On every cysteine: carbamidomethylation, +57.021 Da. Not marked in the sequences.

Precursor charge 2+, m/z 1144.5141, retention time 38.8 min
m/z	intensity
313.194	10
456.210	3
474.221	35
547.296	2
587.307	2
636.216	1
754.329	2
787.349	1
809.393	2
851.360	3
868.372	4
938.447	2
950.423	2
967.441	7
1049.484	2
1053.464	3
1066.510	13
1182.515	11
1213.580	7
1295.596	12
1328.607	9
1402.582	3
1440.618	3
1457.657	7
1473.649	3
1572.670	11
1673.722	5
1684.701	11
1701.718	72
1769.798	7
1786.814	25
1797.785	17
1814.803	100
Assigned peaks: y5-H2O 456.210 | y5 474.221 | y6 587.307 | b7 754.329 | b15^2 851.360 | b8 868.372 | b9-NH3 950.423 | b9 967.441 | b10-NH3 1049.484 | b10 1066.510 | b11 1213.580 | b12 1328.607 | b13-NH3 1440.618 | b13 1457.657 | b14 1572.670 | a15 1673.722 | b15-NH3 1684.701 | b15 1701.718 | a16 1786.814 | b16-NH3 1797.785 | b16 1814.803
Interpretation: NNAGYPHNVVFDEDEIPSGVD (very high, 99%)
PTMs: none
Elemental formula: C99H142N26O37
Mass error: +4.7 ppm
Matched intensity: 86%
Backbone bonds with an ion: 10 of 20
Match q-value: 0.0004
Protein match: Plastocyanin major isoform, chloroplastic (DRT112, P42699)
Protein positions: 99-119
Taxon: Arabidopsis thaliana
Residues the ladder does not order: N1-H7, P17-D21

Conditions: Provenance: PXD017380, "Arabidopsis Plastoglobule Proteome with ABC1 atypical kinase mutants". Biological source: Arabidopsis thaliana. Experimental condition: strain: Col-0; time: 2.5 weeks growth; medium: soil, 16 hour photoperiod. The digesting enzyme was trypsin. The peptides were measured on Q Exactive.